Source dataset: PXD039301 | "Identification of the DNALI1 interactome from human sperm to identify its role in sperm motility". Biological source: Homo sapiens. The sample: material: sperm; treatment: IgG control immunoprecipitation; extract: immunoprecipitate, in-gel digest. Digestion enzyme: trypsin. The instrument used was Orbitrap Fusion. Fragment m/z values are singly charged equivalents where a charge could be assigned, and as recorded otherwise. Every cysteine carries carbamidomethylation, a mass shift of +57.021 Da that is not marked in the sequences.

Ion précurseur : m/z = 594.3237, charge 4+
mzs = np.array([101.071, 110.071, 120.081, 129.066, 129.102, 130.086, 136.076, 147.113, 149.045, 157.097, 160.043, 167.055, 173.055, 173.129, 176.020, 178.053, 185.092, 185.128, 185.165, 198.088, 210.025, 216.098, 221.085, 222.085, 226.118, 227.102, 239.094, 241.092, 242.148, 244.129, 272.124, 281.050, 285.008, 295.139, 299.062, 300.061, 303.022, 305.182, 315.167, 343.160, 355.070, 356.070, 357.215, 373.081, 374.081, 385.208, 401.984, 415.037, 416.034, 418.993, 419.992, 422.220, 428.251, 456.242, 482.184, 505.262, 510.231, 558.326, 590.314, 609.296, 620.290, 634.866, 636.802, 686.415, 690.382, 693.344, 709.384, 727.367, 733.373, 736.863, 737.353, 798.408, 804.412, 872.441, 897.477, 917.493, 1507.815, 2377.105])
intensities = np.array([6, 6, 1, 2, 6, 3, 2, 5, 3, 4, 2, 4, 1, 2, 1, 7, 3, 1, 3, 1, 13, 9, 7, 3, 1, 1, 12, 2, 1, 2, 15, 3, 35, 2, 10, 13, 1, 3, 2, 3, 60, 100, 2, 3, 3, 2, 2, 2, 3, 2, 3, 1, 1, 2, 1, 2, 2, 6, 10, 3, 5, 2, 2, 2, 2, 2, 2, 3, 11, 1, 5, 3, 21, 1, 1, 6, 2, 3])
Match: GVHSEVQLQQSGPELVKPGASVK
Match confidence: 90%
Theoretical neutral mass: 2373.2652 Da | Precursor mass error: +0.2 ppm | Bonds covered: 8 of 22 | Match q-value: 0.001 | Specificity: one end was not made by the enzyme | Residues whose order the peaks leave open: G1-V2, H3-E5, L8-Q10, S11-V16, P18-V22
Peak annotations: 101.071 Imm-Q, 110.071 Imm-H, 129.102 a_2, 130.086 y_1-17, 147.113 y_1, 157.097 b_2, 510.231 b_5, 558.326 y_6, 609.296 b_6, 634.866 y_13^2, 686.415 y_7, 690.382 y_14-17^2, 737.353 b_7, 1507.815 y_15-17